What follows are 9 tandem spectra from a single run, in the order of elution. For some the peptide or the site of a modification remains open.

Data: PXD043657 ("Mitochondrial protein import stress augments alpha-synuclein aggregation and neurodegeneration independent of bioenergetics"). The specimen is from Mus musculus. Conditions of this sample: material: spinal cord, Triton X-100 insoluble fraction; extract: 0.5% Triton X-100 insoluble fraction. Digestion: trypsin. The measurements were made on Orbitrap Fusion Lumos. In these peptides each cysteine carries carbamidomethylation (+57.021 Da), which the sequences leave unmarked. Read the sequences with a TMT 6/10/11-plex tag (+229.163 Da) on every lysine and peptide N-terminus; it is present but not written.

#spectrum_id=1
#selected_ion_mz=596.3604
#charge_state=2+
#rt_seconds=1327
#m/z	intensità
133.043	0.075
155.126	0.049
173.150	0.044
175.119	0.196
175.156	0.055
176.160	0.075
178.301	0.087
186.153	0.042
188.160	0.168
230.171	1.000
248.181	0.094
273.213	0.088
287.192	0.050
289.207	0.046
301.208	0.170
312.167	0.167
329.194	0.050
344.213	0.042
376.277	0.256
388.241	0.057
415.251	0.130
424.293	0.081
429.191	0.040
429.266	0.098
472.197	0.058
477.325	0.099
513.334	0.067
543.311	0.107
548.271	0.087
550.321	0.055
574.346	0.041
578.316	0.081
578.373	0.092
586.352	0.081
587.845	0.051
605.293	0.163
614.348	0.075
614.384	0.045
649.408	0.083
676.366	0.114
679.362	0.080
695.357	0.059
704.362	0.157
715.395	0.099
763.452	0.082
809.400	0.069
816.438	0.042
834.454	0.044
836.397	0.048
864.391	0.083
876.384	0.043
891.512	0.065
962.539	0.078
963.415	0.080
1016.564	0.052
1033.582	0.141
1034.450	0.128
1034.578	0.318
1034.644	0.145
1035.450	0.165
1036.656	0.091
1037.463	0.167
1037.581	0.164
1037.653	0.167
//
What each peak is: 376.28 y1 +K | 477.33 y2 +T | 578.37 y3 +T | 649.41 y4 +A | 763.45 y5 +N | 891.51 y6 +Q | 301.21 b1 +A | 429.27 b2 +Q | 543.31 b3 +N | 614.35 b4 +A | 715.40 b5 +T | 816.44 b6 +T | 273.21 a1 | 586.35 a4 | 587.85 parent-NH3^2+ | 230.17 intact tag
Proposed peptides:
  AQNATTK - 0.99
Elemental formula: C45[13C]8H92N12[15N]2O16 | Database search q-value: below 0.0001 | From protein: Melanoma-associated antigen D1 (Maged1, Q9QYH6) | Species: Mus musculus
Likely also present: SACGVCPGR, 2+, precursor 596.79. Ions: 175.12 y1 | 329.19 y3 | 388.24 b2 | 548.27 b3 | 605.29 b4 | 704.36 b5 | 864.39 b6 | 876.38 y8

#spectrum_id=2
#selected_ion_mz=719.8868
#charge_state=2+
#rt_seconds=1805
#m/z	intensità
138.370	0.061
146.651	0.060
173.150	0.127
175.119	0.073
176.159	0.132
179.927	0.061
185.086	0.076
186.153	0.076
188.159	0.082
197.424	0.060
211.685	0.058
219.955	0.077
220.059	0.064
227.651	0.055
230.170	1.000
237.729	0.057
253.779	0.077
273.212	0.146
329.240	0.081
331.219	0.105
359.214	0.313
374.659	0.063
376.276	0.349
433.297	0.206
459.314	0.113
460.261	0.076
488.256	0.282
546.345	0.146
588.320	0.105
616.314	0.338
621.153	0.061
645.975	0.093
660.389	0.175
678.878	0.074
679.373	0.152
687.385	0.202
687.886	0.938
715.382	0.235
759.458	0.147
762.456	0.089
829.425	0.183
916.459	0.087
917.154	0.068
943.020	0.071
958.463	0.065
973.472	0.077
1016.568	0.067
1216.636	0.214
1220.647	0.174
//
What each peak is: 376.28 y1 +K | 359.21 b1 +E | 488.26 b2 +E | 616.31 b3 +Q | 715.38 b4 +V | 829.43 b5 +N | 916.46 b6 +S | 459.31 y2-CH4SO | 546.35 y3-CH4SO | 660.39 y4-CH4SO | 759.46 y5-CH4SO | 331.22 a1 | 460.26 a2 | 588.32 a3 | 687.39 a4 | 687.89 parent-CH4SO^2+ | 230.17 intact tag
Proposed peptides:
  EEQVNSM(ox)K - 0.99
Elemental formula: C54[13C]8H105N13[15N]2O21S | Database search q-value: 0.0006

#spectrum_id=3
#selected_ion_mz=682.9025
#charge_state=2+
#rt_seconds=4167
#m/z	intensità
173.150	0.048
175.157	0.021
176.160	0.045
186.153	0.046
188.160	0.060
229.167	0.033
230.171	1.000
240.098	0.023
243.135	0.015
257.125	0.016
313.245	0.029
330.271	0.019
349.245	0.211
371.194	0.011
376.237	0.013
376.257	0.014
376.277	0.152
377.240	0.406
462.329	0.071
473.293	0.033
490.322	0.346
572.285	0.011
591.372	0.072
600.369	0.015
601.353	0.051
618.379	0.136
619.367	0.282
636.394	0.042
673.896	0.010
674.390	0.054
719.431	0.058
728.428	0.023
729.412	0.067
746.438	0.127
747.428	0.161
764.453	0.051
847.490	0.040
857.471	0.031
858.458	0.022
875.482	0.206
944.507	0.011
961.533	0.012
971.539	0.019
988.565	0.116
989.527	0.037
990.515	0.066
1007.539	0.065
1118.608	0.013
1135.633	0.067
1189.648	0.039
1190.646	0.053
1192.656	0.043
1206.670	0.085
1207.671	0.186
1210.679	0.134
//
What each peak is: 376.28 y1 +K | 618.38 y3 +QN | 746.44 y4 +Q | 988.57 y6 +LE | 377.24 b1 +F | 490.32 b2 +L | 619.37 b3 +E | 747.43 b4 +Q | 875.48 b5 +Q | 989.53 b6 +N | 473.29 y2-NH3 | 600.37 y3-H2O | 728.43 y4-H2O | 971.54 y6-NH3 | 601.35 b3-H2O | 729.41 b4-H2O | 857.47 b5-H2O | 858.46 b5-NH3 | 349.25 a1 | 462.33 a2 | 591.37 a3 | 719.43 a4 | 847.49 a5 | 961.53 a6 | 673.90 parent-H2O^2+ | 674.39 parent-NH3^2+ | 243.14 int. LE | 257.13 int. QQ | 371.19 int. LEQ | 230.17 intact tag
Proposed peptides:
  FLEQQNK - 0.99
Elemental formula: C56[13C]8H103N13[15N]2O17 | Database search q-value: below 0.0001

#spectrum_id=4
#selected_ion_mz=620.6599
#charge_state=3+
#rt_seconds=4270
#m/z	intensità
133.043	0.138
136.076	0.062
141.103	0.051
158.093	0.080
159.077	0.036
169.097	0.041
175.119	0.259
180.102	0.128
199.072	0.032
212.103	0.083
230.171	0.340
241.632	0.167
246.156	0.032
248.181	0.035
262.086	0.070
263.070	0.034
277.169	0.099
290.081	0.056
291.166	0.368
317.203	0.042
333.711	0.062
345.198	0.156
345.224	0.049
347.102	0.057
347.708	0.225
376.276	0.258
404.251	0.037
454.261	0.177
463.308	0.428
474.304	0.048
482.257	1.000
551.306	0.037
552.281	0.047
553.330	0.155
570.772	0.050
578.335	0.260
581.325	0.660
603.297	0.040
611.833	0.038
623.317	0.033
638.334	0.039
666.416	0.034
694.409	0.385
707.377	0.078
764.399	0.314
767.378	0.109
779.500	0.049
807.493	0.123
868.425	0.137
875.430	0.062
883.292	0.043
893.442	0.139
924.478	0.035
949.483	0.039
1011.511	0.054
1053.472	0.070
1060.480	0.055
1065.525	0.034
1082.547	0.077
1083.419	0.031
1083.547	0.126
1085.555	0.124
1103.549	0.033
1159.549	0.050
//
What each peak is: 376.28 y1 +K | 463.31 y2 +S | 578.34 y3 +D | 707.38 y4 +E | 764.40 y5 +G | 893.44 y6 +E | 1053.47 y7 +C | 345.20 b1 +D | 482.26 b2 +H | 241.63 b2^2+ | 581.33 b3 +V | 291.17 b3^2+ | 694.41 b4 +L | 347.71 b4^2+ | 807.49 b5 +L | 404.25 b5^2+ | 875.43 y6-H2O | 317.20 a1 | 454.26 a2 | 553.33 a3 | 666.42 a4 | 779.50 a5 | 262.09 int. CE-CO | 290.08 int. CE | 347.10 int. CEG | 133.04 imm C(cam) | 230.17 intact tag
Proposed peptides:
  DHVLLCEGEDSK - 0.99
Elemental formula: C73[13C]8H132N18[15N]2O27S | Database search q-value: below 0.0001
Likely also present: SYASETVVR, 2+, precursor 620.84. Ions: 175.12 y1 | 474.30 y4 | 551.31 b3 | 638.33 b4 | 767.38 b5 | 868.43 b6 | 924.48 y8

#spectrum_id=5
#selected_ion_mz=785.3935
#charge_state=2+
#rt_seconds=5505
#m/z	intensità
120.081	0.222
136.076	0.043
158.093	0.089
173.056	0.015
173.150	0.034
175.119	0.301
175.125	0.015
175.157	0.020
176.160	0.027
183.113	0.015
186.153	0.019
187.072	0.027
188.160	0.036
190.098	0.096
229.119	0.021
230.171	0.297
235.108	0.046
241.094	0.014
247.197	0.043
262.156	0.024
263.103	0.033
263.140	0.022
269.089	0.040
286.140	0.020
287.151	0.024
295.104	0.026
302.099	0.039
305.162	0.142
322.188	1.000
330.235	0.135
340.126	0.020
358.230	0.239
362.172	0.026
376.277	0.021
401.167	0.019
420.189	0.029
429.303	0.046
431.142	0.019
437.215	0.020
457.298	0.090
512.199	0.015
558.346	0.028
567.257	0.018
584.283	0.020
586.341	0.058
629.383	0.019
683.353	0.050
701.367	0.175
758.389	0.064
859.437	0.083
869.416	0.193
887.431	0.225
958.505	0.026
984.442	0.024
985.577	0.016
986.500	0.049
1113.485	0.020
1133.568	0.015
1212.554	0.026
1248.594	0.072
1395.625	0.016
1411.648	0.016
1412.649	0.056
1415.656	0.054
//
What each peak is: 175.12 y1 +R | 322.19 y2 +F | 437.22 y3 +D | 584.28 y4 +F | 683.35 y5 +V | 869.42 y7 +GE | 984.44 y8 +D | 1113.49 y9 +E | 1212.55 y10 +V | 358.23 b1 +Q | 457.30 b2 +V | 586.34 b3 +E | 701.37 b4 +D | 758.39 b5 +G | 887.43 b6 +E | 986.50 b7 +V | 1133.57 b8 +F | 1248.59 b9 +D | 158.09 y1-NH3 | 305.16 y2-NH3 | 420.19 y3-NH3 | 567.26 y4-NH3 | 330.24 a1 | 429.30 a2 | 558.35 a3 | 859.44 a6 | 958.51 a7 | 173.06 int. DG | 187.07 int. GE | 229.12 int. VE | 235.11 int. FD-CO | 263.10 int. FD | 286.14 int. GEV | 302.10 int. EDG | 362.17 int. VFD | 401.17 int. VEDG | 431.14 int. EDGE | 120.08 imm F | 230.17 intact tag
Proposed peptides:
  QVEDGEVFDFR - 0.99
Elemental formula: C67[13C]4H105N16[15N]O23 | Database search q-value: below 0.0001 | From protein: Nck-associated protein 1 (Nckap1, P28660) | Species: Mus musculus

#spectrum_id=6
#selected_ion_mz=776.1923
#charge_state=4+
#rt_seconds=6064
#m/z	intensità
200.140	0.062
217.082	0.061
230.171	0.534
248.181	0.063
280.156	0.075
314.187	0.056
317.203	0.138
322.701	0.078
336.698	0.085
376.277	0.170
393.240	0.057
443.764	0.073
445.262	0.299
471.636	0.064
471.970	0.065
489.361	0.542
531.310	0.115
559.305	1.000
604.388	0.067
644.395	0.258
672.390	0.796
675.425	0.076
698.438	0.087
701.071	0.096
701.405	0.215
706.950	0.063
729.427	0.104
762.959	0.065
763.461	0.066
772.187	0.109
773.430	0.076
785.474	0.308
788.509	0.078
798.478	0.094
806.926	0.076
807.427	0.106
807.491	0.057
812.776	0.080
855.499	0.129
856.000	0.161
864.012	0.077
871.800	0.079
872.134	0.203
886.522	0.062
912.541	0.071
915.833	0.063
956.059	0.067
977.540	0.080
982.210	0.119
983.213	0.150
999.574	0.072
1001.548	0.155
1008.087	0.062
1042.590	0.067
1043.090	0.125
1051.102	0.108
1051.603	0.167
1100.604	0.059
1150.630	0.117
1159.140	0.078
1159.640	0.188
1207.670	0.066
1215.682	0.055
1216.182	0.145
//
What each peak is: 376.28 y1 +K | 489.36 y2 +L | 604.39 y3 +D | 675.43 y4 +A | 788.51 y5 +L | 706.95 y10^2+ | 471.64 y10^3+ | 864.01 y13^2+ +NAE | 1051.10 y17^2+ | 701.07 y17^3+ | 1159.14 y19^2+ +TD | 1215.68 y20^2+ +I | 317.20 b1 +S | 445.26 b2 +Q | 559.31 b3 +N | 672.39 b4 +I | 785.47 b5 +I | 886.52 b6 +T | 1001.55 b7 +D | 871.80 b22^3+ | 698.44 y10-NH3^2+ | 762.96 y11-NH3^2+ | 798.48 y12-NH3^2+ | 855.50 y13-NH3^2+ | 1042.59 y17-NH3^2+ | 1150.63 y19-NH3^2+ | 531.31 a3 | 644.40 a4 | 217.08 int. TD | 230.17 intact tag | 471.97 y10^3+ iso1 | 701.41 y17^3+ iso1 | 763.46 y11-NH3^2+ iso1 | 856.00 y13-NH3^2+ iso1 | 872.13 b22^3+ iso1 | 1043.09 y17-NH3^2+ iso1 | 1051.60 y17^2+ iso1 | 1159.64 y19^2+ iso1 | 1216.18 y20^2+ iso1
Proposed peptides:
  SQNIITDSSSLNAEAIRQRLADLK - 0.99
Elemental formula: C126[13C]8H231N37[15N]2O44 | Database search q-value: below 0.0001 | From protein: Spectrin beta chain, non-erythrocytic 1 (Sptbn1, Q62261) | Species: Mus musculus

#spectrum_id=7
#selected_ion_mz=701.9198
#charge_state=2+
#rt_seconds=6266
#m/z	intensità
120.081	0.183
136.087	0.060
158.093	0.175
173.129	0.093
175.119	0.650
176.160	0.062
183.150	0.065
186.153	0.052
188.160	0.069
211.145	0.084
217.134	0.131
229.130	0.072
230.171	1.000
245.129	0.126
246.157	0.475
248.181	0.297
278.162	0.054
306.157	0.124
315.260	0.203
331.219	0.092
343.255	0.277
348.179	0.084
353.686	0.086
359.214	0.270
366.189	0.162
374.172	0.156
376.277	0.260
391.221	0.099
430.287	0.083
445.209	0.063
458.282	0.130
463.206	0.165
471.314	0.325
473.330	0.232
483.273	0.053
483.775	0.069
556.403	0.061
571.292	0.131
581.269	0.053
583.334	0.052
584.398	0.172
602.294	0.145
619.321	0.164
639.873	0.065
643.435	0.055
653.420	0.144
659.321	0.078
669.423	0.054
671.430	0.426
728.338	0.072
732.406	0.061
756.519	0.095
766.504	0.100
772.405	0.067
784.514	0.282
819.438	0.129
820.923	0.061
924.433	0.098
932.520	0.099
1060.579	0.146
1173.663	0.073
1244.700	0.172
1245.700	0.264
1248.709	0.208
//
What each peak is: 175.12 y1 +R | 246.16 y2 +A | 619.32 y5 +PFE | 732.41 y6 +L | 819.44 y7 +S | 932.52 y8 +L | 1060.58 y9 +Q | 343.26 b1 +L | 471.31 b2 +Q | 584.40 b3 +L | 671.43 b4 +S | 784.51 b5 +L | 158.09 y1-NH3 | 229.13 y2-NH3 | 602.29 y5-NH3 | 653.42 b4-H2O | 766.50 b5-H2O | 315.26 a1 | 556.40 a3 | 643.44 a4 | 756.52 a5 | 183.15 int. LP-CO | 211.15 int. LP | 217.13 int. PF-CO | 245.13 int. PF | 374.17 int. PFE | 445.21 int. PFEA | 120.08 imm F | 230.17 intact tag
Proposed peptides:
  LQLSLPFEAR - 0.99
Elemental formula: C62[13C]4H108N15[15N]O17 | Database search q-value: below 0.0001 | From protein: Galectin-8 (Lgals8, Q9JL15) | Species: Mus musculus

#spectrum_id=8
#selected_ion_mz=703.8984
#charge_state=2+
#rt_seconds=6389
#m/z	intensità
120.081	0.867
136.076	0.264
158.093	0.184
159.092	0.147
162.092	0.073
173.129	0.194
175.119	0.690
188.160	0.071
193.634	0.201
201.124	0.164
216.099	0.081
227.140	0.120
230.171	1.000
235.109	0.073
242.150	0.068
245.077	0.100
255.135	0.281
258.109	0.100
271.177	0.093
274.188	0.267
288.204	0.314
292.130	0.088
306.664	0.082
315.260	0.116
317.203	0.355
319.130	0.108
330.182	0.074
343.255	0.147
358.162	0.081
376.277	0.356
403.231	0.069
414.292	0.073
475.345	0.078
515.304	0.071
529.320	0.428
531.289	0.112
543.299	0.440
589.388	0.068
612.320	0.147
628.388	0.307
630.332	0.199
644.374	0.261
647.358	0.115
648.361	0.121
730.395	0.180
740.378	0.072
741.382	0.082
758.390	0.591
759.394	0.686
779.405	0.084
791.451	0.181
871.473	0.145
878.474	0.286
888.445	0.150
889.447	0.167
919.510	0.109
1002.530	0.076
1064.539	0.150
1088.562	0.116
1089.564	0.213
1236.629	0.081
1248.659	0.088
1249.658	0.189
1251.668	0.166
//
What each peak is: 175.12 y1 +R | 288.20 y2 +L | 779.41 y6 | 878.47 y7 +V | 1064.54 y9 +AD | 343.26 b1 +L | 414.29 b2 +A | 529.32 b3 +D | 628.39 b4 +V | 791.45 b5 +Y | 919.51 b6 +Q | 158.09 y1-NH3 | 271.18 y2-NH3 | 315.26 a1 | 136.08 imm Y | 230.17 intact tag
Proposed peptides:
  LADVYQAELR - 0.99
Elemental formula: C60[13C]4H104N15[15N]O19 | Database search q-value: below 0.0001 | From protein: Glial fibrillary acidic protein (Gfap, P03995) | Species: Mus musculus
Likely also present: SPESQLFSIEDIQEVR, 3+, precursor 702.70. Ions: 274.19 y2 | 403.23 y3 | 531.29 y4 | 543.30 b3 | 630.33 b4 | 644.37 y5 | 758.39 b5 | 871.47 b6 | 888.45 y7 | 1088.56 y9

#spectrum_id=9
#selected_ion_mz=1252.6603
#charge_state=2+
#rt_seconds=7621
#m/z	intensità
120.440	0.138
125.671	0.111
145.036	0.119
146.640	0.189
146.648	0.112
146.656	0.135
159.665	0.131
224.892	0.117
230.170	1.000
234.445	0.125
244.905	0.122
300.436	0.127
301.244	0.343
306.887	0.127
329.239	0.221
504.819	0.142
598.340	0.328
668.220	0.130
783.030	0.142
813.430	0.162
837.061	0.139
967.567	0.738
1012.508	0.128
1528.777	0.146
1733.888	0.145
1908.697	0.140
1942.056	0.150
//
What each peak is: 967.57 y10 | 329.24 b1 +V | 598.34 b4 +GPD | 813.43 b6 +SQ | 301.24 a1 | 230.17 intact tag
Proposed peptides:
  VGPDSQFSDFLDGLGPAQLVGR - 0.60